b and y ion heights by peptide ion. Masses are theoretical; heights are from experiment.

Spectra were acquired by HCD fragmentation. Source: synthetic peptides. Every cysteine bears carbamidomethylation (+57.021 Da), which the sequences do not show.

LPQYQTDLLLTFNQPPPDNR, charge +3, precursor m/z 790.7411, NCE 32
175.119   10.8% (y1)
211.144   6.3% (b2)
289.162   57.6% (y2)
299.651   23.0% (y5 2+)
339.203   4.6% (b3)
348.177   34.0% (y6 2+)
404.189   1.6% (y3)
469.228   1.7% (y8 2+)
501.242   12.9% (y4)
598.294   28.2% (y5)
630.325   7.8% (b5)
695.347   100.0% (y6)
731.372   2.9% (b6)
820.426   1.9% (y14 2+)
846.399   24.4% (b7)
937.449   15.6% (y8)
959.483   18.3% (b8)
1072.567   12.8% (b9)
1084.517   0.7% (y9)
1185.565   1.3% (y10)
1185.651   1.3% (b10)
1286.699   6.9% (b11)
1298.649   2.6% (y11)
1547.810   2.8% (b13)

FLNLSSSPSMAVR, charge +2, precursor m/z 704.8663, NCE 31
175.119   53.3% (y1)
261.160   36.9% (b2)
330.679   5.5% (y6 2+)
345.224   1.8% (y3)
375.203   74.2% (b3)
461.227   43.5% (y9 2+)
476.265   3.0% (y4)
488.287   3.3% (b4)
575.319   7.9% (b5)
631.332   2.8% (y12 2+)
660.350   26.8% (y6)
747.382   12.1% (y7)
749.383   5.3% (b7)
834.414   41.3% (y8)
921.446   100.0% (y9)
1034.530   13.9% (y10)
1148.573   10.0% (y11)
1234.614   5.1% (b12)

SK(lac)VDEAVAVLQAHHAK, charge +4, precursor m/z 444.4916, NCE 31
147.113   55.8% (y1)
218.150   24.4% (y2)
288.155   48.2% (b2)
316.150   7.5% (b5 2+)
346.185   22.8% (y6 2+)
351.669   1.5% (b6 2+)
355.209   21.8% (y3)
382.224   0.5% (y11 3+)
387.224   37.9% (b3)
401.203   6.1% (b7 2+)
402.727   91.1% (y7 2+)
452.262   54.2% (y8 2+)
487.780   100.0% (y9 2+)
492.268   21.1% (y4)
502.251   47.3% (b4)
563.305   51.8% (y5)
563.309   51.8% (y15 3+)
572.833   13.3% (y11 2+)
631.293   37.0% (b5)
642.346   4.2% (b12 2+)
691.363   17.8% (y6)
702.330   39.6% (b6)
779.405   2.3% (b14 2+)
801.399   1.9% (b7)
804.448   26.0% (y7)
872.436   5.0% (b8)
903.516   4.8% (y8)
974.553   2.5% (y9)

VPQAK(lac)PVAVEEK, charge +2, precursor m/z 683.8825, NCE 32
147.113   27.9% (y1)
197.128   13.1% (b2)
276.155   14.8% (y2)
325.187   9.0% (b3)
347.200   2.5% (b6 2+)
386.216   2.5% (y7 2+)
396.224   13.6% (b4)
396.734   0.6% (b7 2+)
405.198   12.3% (y3)
432.253   2.5% (b8 2+)
504.266   4.2% (y4)
575.304   11.8% (y5)
585.822   5.3% (y10 2+)
596.340   15.4% (b5)
634.348   100.0% (y11 2+)
674.372   3.1% (y6)
693.393   2.1% (b6)
771.425   61.6% (y7)
792.461   2.8% (b7)
863.499   7.2% (b8)
962.567   3.2% (b9)
971.541   17.1% (y8)
1042.578   22.7% (y9)
1091.609   2.1% (b10)
1170.636   4.4% (y10)
1220.652   1.7% (b11)
1267.689   3.0% (y11)

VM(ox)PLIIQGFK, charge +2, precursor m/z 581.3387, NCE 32
147.113   9.3% (y1)
247.111   41.9% (b2)
294.181   3.3% (y2)
351.203   4.4% (y3)
457.248   0.8% (b4)
458.287   14.6% (y8 2+)
479.261   8.7% (y4)
531.804   3.7% (y9 2+)
570.332   2.0% (b5)
592.345   13.5% (y5)
683.416   0.6% (b6)
705.429   13.8% (y6)
811.475   0.8% (b7)
818.513   8.4% (y7)
915.566   100.0% (y8)
1062.602   1.1% (y9)

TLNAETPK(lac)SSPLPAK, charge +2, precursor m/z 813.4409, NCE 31
147.113   24.2% (y1)
215.139   38.0% (b2)
218.150   2.9% (y2)
315.203   67.0% (y3)
329.182   47.5% (b3)
400.219   18.8% (b4)
498.790   38.5% (y9 2+)
525.340   42.4% (y5)
529.262   7.0% (b5)
549.314   5.1% (y10 2+)
551.275   0.9% (b10 2+)
612.372   12.1% (y6)
630.309   11.0% (b6)
699.404   14.0% (y7)
706.375   7.7% (y13 2+)
899.520   4.9% (y8)
996.572   100.0% (y9)
1097.620   30.6% (y10)
1226.663   25.2% (y11)
1297.700   10.5% (y12)
1411.743   5.7% (y13)